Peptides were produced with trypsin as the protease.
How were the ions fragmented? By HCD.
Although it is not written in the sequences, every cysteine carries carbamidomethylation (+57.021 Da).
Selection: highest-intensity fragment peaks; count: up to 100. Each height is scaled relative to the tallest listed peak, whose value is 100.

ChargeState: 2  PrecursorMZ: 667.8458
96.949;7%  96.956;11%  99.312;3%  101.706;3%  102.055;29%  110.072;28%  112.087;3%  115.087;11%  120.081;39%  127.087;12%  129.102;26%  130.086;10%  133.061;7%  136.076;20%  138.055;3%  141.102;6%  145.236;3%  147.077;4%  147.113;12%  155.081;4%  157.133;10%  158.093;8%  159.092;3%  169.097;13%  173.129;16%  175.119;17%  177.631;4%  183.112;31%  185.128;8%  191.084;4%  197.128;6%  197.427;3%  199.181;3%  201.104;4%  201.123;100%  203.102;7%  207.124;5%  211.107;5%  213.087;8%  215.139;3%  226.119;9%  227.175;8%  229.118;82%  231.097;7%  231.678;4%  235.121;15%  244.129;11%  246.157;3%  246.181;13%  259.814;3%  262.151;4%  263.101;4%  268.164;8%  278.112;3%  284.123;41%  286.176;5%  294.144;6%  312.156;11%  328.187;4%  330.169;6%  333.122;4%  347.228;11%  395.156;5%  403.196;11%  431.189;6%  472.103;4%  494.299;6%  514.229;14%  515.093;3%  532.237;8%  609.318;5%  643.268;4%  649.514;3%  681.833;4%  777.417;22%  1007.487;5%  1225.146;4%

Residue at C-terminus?
Lysine, symbol K.

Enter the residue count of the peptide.
The peptide has 12 residues.

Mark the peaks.
147.113 is y1+ +K; 246.181 is y2+ +V; 347.228 is y3+ +T; 494.299 is y4+ +F; 609.318 is y5+ +D; 777.417 is y7+ +PA; 229.118 is b2+ +VE; 328.187 is b3+ +V; 129.102 is y1-H2O+; 130.086 is y1-NH3+; 211.107 is b2-H2O+; 201.123 is a2+; 284.123 is int. PAD; 431.189 is int. PADF; 532.237 is int. PADFT; 102.055 is imm E; 120.081 is imm F

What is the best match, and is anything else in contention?
VEVTEPADFTVK
Match probability: 0.99
Lower-ranked matches: n/a

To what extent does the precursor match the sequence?
The calculated m/z is 667.8456, so the error is +0.4 ppm.

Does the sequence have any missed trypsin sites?
No missed sites.

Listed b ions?
b2 and b3.

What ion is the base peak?
At m/z 201.123: a2+, corresponding to the first 2 residues (VE), charge 1+, minus CO.